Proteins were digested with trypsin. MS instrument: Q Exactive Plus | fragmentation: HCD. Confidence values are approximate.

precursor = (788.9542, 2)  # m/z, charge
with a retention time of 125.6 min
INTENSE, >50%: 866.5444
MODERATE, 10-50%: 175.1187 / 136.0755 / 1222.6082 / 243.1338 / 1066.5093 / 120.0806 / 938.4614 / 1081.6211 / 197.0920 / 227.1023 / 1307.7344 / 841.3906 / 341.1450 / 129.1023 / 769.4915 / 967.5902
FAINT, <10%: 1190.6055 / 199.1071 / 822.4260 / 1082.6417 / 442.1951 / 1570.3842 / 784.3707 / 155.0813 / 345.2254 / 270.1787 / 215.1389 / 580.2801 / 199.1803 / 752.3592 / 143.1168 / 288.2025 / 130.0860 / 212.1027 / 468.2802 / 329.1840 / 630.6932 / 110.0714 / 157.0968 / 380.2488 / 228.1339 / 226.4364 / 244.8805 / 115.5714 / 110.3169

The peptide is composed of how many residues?
It has 15 residues.

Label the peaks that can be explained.
866.5444: y8
175.1187: y1
1307.7344: y12
341.1450: int. PEN
129.1023: a2
769.4915: y7
967.5902: y9
442.1951: int. PENT
270.1787: b3
288.2025: y2
157.0968: b2

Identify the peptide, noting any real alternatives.
VGLPENTPPGTLLLR, probability 99%

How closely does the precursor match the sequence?
The m/z should be 788.9565 in theory, so the error is -2.9 ppm.